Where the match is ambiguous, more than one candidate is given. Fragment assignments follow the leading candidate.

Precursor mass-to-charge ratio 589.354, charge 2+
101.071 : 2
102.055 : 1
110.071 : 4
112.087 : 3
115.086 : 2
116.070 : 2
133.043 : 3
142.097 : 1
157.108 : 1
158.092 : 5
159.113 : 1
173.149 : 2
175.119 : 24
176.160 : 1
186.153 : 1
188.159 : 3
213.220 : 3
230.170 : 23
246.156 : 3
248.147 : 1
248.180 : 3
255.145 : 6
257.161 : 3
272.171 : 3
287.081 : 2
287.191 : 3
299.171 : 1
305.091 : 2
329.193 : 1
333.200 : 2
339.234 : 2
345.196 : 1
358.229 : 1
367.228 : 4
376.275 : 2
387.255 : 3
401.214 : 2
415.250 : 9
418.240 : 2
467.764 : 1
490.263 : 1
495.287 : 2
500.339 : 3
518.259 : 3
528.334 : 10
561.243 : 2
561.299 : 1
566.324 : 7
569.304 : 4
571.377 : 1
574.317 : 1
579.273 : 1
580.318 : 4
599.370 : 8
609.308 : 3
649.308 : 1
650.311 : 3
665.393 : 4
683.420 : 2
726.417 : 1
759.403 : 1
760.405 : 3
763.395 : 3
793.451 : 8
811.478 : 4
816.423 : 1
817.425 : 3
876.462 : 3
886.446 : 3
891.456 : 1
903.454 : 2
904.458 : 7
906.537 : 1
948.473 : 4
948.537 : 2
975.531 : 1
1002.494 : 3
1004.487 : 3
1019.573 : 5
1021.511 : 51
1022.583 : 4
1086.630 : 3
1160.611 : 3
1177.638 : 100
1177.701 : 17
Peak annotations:
y1: 175.119
y2: 272.171
y4^2+: 257.161
y6: 683.420
y7: 811.478
b1: 367.228
b2: 495.287
b3: 566.324
b4: 665.393
b4^2+: 333.200
b5: 793.451
b6: 906.537
y1-H2O: 157.108
y1-NH3: 158.092
y2-NH3: 255.145
a1: 339.234
prec: 1177.701
Imm-Q: 101.071
Imm-H: 110.071
Imm-R-NH3: 112.087
cleaved tag: 230.170
Candidate: [TMT6plex]-HQAVQLPR
Match confidence: confident
Formula: C49[13C]4H89N16[15N]O13
Intensity explained: 29%
Cleavages seen: 7 of 7
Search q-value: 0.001
From protein: Polypyrimidine tract-binding protein 3 (PTBP3, O95758)
Residues: 432-439

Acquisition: This one is from Homo sapiens. Sample conditions: material: esophageal biopsy; multiplexed: Barrett's esophagus, paired adjacent normal and non-Barrett's control biopsies. Protease for the digest: trypsin. The data come from Q Exactive HF-X. The peak lists were processed by MaxQuant, which moves fragments of known charge to their 1+ m/z.